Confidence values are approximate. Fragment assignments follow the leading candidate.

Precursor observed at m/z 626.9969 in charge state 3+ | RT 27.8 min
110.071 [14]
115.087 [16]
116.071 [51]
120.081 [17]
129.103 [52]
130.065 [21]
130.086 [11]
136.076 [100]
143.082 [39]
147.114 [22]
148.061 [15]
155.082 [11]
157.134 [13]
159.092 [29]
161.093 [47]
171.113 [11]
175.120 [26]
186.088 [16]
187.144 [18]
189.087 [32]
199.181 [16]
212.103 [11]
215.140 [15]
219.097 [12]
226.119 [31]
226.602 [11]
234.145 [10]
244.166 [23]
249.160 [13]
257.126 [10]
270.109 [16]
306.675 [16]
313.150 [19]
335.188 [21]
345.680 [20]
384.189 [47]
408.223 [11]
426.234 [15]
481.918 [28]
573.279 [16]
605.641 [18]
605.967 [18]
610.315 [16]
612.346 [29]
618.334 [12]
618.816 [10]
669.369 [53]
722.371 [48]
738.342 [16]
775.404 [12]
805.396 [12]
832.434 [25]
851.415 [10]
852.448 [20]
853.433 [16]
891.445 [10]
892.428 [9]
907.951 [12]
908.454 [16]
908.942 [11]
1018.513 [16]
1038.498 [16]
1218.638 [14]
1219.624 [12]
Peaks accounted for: 175.120 = y1 | 345.680 = y5++ | 805.396 = y6 | 892.428 = y7 | 775.404 = b6 | 136.076 = imm Y
Potential peptides:
* LREVYNVLSDEETRR	strong, 90%
Calculated mass: 1877.9595 Da
Precursor error: +5.0 ppm
Intensity explained: 13%
Backbone bonds with an ion: 5 of 14
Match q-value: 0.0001

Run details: The sample was obtained from Arabidopsis thaliana. Enzymatic digestion was performed using trypsin. The fragmentation method was HCD, and the measurements were made on Orbitrap Exploris 240.